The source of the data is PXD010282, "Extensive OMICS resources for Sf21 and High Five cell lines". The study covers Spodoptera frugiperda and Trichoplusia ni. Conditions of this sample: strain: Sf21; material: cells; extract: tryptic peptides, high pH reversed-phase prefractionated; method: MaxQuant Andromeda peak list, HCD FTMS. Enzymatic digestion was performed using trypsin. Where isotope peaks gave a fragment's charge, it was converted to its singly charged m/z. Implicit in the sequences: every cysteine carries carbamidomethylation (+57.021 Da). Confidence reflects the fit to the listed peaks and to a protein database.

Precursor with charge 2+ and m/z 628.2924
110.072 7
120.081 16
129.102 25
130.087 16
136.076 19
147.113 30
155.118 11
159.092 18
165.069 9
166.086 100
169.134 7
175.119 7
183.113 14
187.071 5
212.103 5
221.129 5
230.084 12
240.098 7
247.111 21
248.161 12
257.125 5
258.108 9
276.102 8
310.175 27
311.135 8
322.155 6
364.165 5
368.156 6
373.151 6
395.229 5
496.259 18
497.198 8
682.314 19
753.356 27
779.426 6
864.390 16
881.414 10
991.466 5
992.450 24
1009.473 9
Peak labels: 147.11: y1 +K, 310.18: y2 +Y, 496.26: y3 +W, 682.31: y5 +GE, 753.36: y6 +A, 881.41: y7 +Q, 1009.47: y8 +Q, 247.11: b2 +VM(ox), 129.10: y1-H2O, 130.09: y1-NH3, 864.39: y7-NH3, 991.47: y8-H2O, 992.45: y8-NH3, 183.11: b2-CH4SO, 187.07: int GE, 240.10: int AGE-H2O, 257.13: int QQ, 258.11: int AGE, 276.10: int M(ox)Q, 373.15: int GEW, 136.08: immonium Y, 159.09: immonium W
Match: VM(ox)QQAGEWYK [99%]
PTMs: oxidation on M2 | Calculated monoisotopic mass: 1254.5703 Da | Precursor mass error: -0.0 ppm | Bond coverage: 7 of 9 | Precursor neutral mass: 1254.570 Da | Order not shown by the fragments: V1-M2, G6-E7